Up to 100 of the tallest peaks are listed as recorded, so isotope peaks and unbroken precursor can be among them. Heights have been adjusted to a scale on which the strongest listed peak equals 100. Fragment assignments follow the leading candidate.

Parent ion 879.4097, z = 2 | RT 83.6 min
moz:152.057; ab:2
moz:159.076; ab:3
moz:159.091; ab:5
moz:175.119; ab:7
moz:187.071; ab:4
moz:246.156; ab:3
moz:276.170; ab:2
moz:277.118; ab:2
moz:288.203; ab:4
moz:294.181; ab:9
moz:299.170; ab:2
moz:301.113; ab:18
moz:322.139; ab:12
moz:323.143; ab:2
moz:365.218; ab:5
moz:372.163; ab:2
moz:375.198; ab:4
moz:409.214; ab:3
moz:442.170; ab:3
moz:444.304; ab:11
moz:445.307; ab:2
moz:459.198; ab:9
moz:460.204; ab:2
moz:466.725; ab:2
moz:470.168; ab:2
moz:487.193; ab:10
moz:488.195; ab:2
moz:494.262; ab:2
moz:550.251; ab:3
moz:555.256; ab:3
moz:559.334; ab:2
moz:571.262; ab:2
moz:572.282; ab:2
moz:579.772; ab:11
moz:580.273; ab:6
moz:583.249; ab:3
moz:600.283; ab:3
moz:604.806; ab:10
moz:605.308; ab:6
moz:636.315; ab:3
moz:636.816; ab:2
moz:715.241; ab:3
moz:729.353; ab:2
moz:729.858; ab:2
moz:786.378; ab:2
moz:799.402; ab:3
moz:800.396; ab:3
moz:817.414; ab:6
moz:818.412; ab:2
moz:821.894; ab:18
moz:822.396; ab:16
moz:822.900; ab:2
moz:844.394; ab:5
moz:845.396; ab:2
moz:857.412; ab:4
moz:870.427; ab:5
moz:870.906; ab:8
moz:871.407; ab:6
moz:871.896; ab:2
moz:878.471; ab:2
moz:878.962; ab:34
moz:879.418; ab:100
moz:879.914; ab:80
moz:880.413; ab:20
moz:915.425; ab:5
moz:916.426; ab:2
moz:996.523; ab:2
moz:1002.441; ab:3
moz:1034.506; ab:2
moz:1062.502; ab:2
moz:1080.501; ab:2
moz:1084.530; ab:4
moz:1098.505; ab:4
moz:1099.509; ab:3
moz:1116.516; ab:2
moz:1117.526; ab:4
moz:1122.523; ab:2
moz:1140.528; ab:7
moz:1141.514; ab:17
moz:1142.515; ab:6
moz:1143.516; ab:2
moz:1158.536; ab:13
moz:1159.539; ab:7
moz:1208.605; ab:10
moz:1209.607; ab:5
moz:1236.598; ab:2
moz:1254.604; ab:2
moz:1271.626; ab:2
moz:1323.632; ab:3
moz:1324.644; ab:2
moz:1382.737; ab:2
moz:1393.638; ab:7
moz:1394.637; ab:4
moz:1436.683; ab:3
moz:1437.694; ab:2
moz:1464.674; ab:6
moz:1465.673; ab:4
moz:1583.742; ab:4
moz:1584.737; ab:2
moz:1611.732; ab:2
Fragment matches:
| m/z | ion |
|---|---|
| 175.12 | y1 |
| 288.20 | y2 |
| 444.30 | y3 |
| 559.33 | y4 |
| 817.41 | y6 |
| 466.73 | y7 2+ |
| 1158.54 | y9 |
| 579.77 | y9 2+ |
| 1271.63 | y10 |
| 636.32 | y10 2+ |
| 729.35 | y11 2+ |
| 786.38 | y12 2+ |
| 821.89 | y13 2+ |
| 187.07 | b2 |
| 301.11 | b3 |
| 487.19 | b4 |
| 600.28 | b5 |
| 799.40 | y6-H2O |
| 800.40 | y6-NH3 |
| 915.43 | y7-NH3 |
| 1140.53 | y9-H2O |
| 1141.51 | y9-NH3 |
| 571.26 | y9-NH3 2+ |
| 1254.60 | y10-NH3 |
| 470.17 | b4-NH3 |
| 583.25 | b5-NH3 |
| 159.08 | a2 |
| 459.20 | a4 |
| 572.28 | a5 |
| 715.24 | int(PEDEED) |
| 159.09 | Imm-W |
| 445.31 | y3 13C |
| 460.20 | a4 13C |
| 488.20 | b4 13C |
| 580.27 | y9 2+ 13C |
| 636.82 | y10 2+ 13C |
| 729.86 | y11 2+ 13C |
| 818.41 | y6 13C |
| 822.40 | y13 2+ 13C |
| 822.90 | y13 2+ 13C2 |
| 916.43 | y7-NH3 13C |
| 1142.52 | y9-NH3 13C |
| 1143.52 | y9-NH3 13C2 |
| 1159.54 | y9 13C |
First choice: DANWLPEDEEDRLR
Confidence: firm, 99%
PTMs: none; Chemical formula: C74H112N22O28; Explained intensity: 36%; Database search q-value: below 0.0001; Source protein: 3-oxoacyl-[acyl-carrier-protein] synthase 2 (fabF, Q5LR60); Protein positions: 95-108

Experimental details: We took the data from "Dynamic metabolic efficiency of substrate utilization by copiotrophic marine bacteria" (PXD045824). Organisms in this study: Alteromonas macleodii and Ruegeria pomeroyi DSS-3. Conditions of this sample: strain: DSS-3; material: cells; medium: glucose + acetate. Enzyme: trypsin. Measurements were performed with Orbitrap Fusion as the instrument.